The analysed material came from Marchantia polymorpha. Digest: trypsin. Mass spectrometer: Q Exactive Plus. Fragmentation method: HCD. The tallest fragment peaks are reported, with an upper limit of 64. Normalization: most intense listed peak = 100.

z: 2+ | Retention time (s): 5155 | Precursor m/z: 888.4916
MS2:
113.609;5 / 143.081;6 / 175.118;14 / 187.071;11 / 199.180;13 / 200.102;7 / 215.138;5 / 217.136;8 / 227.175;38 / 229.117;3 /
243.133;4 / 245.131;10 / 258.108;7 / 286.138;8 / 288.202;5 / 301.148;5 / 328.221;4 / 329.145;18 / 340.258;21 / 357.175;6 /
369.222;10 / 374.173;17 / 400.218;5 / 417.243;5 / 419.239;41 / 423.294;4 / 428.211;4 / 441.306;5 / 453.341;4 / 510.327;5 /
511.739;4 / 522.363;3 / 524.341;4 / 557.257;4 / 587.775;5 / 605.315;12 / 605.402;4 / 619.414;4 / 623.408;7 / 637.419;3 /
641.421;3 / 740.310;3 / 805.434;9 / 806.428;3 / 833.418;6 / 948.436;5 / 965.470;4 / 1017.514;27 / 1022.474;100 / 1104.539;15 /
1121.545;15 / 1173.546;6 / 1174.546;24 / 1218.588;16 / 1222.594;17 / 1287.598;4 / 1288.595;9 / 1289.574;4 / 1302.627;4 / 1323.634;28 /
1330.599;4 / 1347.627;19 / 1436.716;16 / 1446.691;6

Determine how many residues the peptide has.
Residue count: 15.

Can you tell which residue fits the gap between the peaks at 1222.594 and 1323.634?
The gap comes to 101.040. The residue that fits is threonine (T), residue mass 101.048.

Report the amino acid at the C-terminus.
Arginine, R.

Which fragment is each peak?
y1 +R 175.118
y2 +I 288.202
y3 +E 417.243
y8 1022.474
y8²⁺ 511.739
y9 +V 1121.545
y10 +T 1222.594
y11 +T 1323.634
y12 +I 1436.716
b2 +LL 227.175
b3 +I 340.258
b4 +I 453.341
y3-NH3 400.218
a2 199.180
internal-IT 215.138
internal-EI 243.133
internal-IIT 328.221
internal-LIIT 441.306

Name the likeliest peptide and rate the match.
LLIITTVPYSEEEIR
Confidence: 0.99
Probable second peptide in the scan: AAGEVENSPDSLWPFR, charge 2, m/z 887.93; its peaks: b2 143.081, b3 200.102, b4 329.145, y3 419.239, b5 428.211, b6 557.257, y4 605.315, y6 805.434, y8 1017.514, y9 1104.539, y10 1218.588, y11 1347.627, y12 1446.691